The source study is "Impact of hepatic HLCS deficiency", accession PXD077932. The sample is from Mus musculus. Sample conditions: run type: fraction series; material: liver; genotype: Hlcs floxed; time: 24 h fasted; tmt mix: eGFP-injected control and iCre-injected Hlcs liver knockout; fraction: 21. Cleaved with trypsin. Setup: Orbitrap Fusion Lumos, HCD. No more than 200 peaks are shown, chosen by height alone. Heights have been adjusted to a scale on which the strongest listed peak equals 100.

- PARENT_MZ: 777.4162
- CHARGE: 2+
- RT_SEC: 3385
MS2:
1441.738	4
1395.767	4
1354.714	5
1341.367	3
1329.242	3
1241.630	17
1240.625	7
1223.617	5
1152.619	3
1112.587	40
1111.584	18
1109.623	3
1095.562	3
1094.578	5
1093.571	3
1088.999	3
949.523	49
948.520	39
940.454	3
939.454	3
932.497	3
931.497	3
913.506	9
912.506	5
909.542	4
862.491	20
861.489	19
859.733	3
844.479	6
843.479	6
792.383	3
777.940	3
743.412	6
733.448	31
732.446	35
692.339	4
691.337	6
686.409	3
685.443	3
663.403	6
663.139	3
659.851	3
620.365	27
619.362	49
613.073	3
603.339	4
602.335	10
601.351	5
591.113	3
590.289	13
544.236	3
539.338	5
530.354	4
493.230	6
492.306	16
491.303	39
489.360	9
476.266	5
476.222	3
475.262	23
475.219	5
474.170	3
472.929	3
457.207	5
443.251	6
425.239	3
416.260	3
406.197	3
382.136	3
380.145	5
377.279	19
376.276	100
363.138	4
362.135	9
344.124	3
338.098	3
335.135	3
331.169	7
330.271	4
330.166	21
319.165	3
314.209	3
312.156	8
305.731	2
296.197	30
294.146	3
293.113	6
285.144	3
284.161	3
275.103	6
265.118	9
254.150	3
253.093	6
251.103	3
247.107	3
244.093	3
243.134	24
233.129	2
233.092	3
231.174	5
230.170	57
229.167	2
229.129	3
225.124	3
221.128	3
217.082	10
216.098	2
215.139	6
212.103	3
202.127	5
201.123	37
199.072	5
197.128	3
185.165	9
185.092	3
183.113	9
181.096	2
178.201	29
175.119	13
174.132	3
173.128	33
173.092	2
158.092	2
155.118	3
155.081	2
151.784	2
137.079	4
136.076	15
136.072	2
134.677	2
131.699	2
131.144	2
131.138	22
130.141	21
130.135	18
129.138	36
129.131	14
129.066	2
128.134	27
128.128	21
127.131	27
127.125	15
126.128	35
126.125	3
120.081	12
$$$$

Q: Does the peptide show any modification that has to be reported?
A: Yes, modified as follows: a TMT 6/10/11-plex tag on K11.

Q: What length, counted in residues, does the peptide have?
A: Peptide length = 11 residues.

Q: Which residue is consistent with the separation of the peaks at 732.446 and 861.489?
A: Subtraction gives 129.043, which matches the residue mass of glutamate (E) (129.043).

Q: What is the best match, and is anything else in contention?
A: ISLEYSELQDK(tmt)
Confidence: 0.99

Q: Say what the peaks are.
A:
ion	m/z
reporter	126.125
reporter	126.128
reporter	127.125
reporter	127.131
reporter	128.128
reporter	128.134
reporter	129.131
reporter	129.138
reporter	130.135
reporter	130.141
reporter	131.138
reporter	131.144
Y immonium	136.076
Y immonium M+1	137.079
a2	173.128
a2 M+1	174.132
b2-H2O	183.113
int SE-H2O	199.072
b2	201.123
b2 M+1	202.127
int LE-CO	215.139
int QD-CO	216.098
int SE	217.082
int LE-H2O	225.124
whole tag	230.170
whole tag M+1	231.174
int YS-H2O	233.092
int LE	243.134
int QD	244.093
int YS	251.103
int EY-CO	265.118
int EY-H2O	275.103
int EY	293.113
b3-H2O	296.197
int SLE-H2O	312.156
b3	314.209
int SLE	330.166
int SLE M+1	331.169
int EYS-H2O	362.135
int EYS-H2O M+1	363.138
y1	376.276
y1 M+1	377.279
int EYS	380.145
int LEY	406.197
b4-H2O	425.239
b4	443.251
y2	491.303
y2 M+1	492.306
int SLEY	493.230
y3-H2O	601.351
y3-NH3	602.335
y3-NH3 M+1	603.339
y3	619.362
y3 M+1	620.365
y4	732.446
y4 M+1	733.448
y5-H2O	843.479
y5-H2O M+1	844.479
y5	861.489
y5 M+1	862.491
y6-NH3	931.497
y6-NH3 M+1	932.497
y6	948.520
y7-H2O	1093.571
y7	1111.584
y8	1240.625

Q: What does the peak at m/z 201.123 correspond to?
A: That's b2 at m/z 201.123, in other words the first 2 residues (IS), charge 1+.